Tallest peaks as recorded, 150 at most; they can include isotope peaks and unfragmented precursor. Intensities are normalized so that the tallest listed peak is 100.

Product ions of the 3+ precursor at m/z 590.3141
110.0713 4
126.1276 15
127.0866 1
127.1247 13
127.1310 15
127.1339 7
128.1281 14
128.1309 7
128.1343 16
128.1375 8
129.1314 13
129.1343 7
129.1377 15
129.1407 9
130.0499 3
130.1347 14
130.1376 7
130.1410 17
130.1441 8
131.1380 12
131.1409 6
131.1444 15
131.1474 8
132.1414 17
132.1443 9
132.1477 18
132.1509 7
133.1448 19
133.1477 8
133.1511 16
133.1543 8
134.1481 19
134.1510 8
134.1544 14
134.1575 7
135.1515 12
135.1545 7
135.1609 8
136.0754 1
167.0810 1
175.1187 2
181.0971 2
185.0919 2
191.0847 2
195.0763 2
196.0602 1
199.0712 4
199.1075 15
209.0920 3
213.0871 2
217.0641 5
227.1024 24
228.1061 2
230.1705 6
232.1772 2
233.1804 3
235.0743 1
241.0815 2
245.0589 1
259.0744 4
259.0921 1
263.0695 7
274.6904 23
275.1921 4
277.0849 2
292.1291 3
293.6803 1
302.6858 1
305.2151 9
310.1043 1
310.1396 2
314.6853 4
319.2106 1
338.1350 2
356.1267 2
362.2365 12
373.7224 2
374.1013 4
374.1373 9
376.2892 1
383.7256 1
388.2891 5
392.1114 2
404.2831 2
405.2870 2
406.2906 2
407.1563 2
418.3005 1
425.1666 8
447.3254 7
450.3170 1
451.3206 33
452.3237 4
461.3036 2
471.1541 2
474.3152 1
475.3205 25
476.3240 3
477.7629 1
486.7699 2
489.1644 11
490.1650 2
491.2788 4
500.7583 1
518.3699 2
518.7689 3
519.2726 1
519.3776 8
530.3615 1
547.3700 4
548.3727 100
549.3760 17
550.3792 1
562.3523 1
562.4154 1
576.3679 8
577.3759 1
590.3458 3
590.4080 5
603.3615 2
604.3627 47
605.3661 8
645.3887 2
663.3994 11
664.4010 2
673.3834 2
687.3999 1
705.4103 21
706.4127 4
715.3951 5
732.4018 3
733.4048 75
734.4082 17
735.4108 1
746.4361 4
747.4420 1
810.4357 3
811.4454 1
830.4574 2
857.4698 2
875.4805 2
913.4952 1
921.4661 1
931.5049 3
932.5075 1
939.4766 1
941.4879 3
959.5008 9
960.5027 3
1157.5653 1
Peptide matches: {"(tmtpro)-GLEEPEM(ox)DPK(tmtpro)": "very strong, 99%"}
Modifications: a TMTpro tag on the N-terminus, oxidation on M7 and a TMTpro tag on K10
Chemical formula: C64[13C]14H127N13[15N]4O26S
Mass error: -0.3 ppm
Matched intensity: 88%
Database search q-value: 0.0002
Precursor neutral mass: 1767.920 Da
Order not shown by the fragments: none
Peak annotations: 451.32 y1+ | 548.37 y2+ | 274.69 y2++ | 663.40 y3+ | 810.44 y4+ | 939.48 y5+ | 518.77 y6++ | 362.24 b1+ | 475.32 b2+ | 604.36 b3+ | 733.40 b4+ | 830.46 b5+ | 959.50 b6+ | 530.36 y2-H2O+ | 645.39 y3-H2O+ | 746.44 y4-CH4SO+ | 875.48 y5-CH4SO+ | 921.47 y5-H2O+ | 486.77 y6-CH4SO++ | 715.40 b4-H2O+ | 941.49 b6-H2O+ | 1157.57 b8-CH4SO+ | 447.33 a2+ | 576.37 a3+ | 705.41 a4+ | 931.50 a6+ | 185.09 int. DP-CO | 199.11 int. EP-CO | 209.09 int. EP-H2O | 213.09 int. DP | 227.10 int. EP | 235.07 int. M(ox)D-CO | 241.08 int. EE-H2O | 259.07 int. EM(ox)-H2O | 259.09 int. EE | 263.07 int. M(ox)D | 277.08 int. EM(ox) | 356.13 int. PEM(ox)-H2O | 374.10 int. EM(ox)D-H2O | 374.14 int. PEM(ox) | 392.11 int. EM(ox)D | 489.16 int. PEM(ox)D | 305.22 tag ion | 126.13 tag reporter | 127.12 tag reporter | 127.13 tag reporter | 127.13 tag reporter | 128.13 tag reporter | 128.13 tag reporter | 128.13 tag reporter | 128.14 tag reporter | 129.13 tag reporter | 129.13 tag reporter | 129.14 tag reporter | 129.14 tag reporter | 130.13 tag reporter | 130.14 tag reporter | 130.14 tag reporter | 130.14 tag reporter | 131.14 tag reporter | 131.14 tag reporter | 131.14 tag reporter | 131.15 tag reporter | 132.14 tag reporter | 132.14 tag reporter | 132.15 tag reporter | 132.15 tag reporter | 133.14 tag reporter | 133.15 tag reporter | 133.15 tag reporter | 133.15 tag reporter | 134.15 tag reporter | 134.15 tag reporter | 134.15 tag reporter | 134.16 tag reporter | 135.15 tag reporter | 135.15 tag reporter | 135.16 tag reporter | 228.11 int. EP 13C | 275.19 y2++ 13C | 452.32 y1+ 13C | 476.32 b2+ 13C | 490.17 int. PEM(ox)D 13C | 519.27 y6++ 13C | 549.38 y2+ 13C | 550.38 y2+ 13C2 | 577.38 a3+ 13C | 605.37 b3+ 13C | 664.40 y3+ 13C | 706.41 a4+ 13C | 734.41 b4+ 13C | 735.41 b4+ 13C2 | 747.44 y4-CH4SO+ 13C | 811.45 y4+ 13C | 932.51 a6+ 13C | 960.50 b6+ 13C

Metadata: The material is from Homo sapiens. Experimental condition: material: cells. The digesting enzyme was trypsin. The fragmentation method was HCD.